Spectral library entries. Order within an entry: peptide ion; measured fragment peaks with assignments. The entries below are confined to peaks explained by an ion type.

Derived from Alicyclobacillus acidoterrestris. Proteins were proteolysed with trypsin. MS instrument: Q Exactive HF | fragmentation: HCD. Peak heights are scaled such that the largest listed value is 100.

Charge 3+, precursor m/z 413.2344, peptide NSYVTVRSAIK
129.102	45	y_1-H2O
130.086	58	y_1-NH3
136.076	77	imm(Y)
147.113	64	y_1
174.087	26	a_2
201.124	10	y_4-NH3++
202.082	13	b_2
223.108	47	int(SY-CO)
233.092	11	int(SY-H2O)
235.144	32	int(YV-CO)
251.102	18	int(SY)
260.197	9	y_2
263.138	5	int(YV)
337.221	7	y_6++
387.745	79	y_7++
428.272	6	y_8-H2O++
437.279	77	y_8++
518.811	12	y_9++
562.329	9	y_10++
574.367	8	y_5
673.436	21	y_6
756.474	7	y_7-H2O
757.459	10	y_7-NH3
774.483	100	y_7
873.552	40	y_8
Assignment confidence: 0.99

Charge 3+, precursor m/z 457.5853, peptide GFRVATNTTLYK
120.081	100	imm(F)
129.102	39	y_1-H2O
130.086	35	y_1-NH3
136.076	48	imm(Y)
143.117	14	int(VA-CO)
147.113	46	y_1
171.113	10	int(VA)
177.102	18	a_2
187.144	16	int(TL-CO)
197.128	14	int(TL-H2O)
215.138	10	int(TL)
216.098	9	int(TN)
292.165	9	y_2-H2O
310.176	65	y_2
361.198	30	b_3
423.260	30	y_3
432.272	13	a_4
460.266	19	b_4
503.309	18	a_5
524.308	36	y_4
531.304	45	b_5
604.358	12	a_6
614.340	19	b_6-H2O
625.355	25	y_5
632.354	19	b_6
721.385	9	y_6-H2O
722.375	13	y_6-NH3
739.399	11	y_6
746.394	32	b_7
823.422	10	y_7-NH3
Assignment confidence: 0.99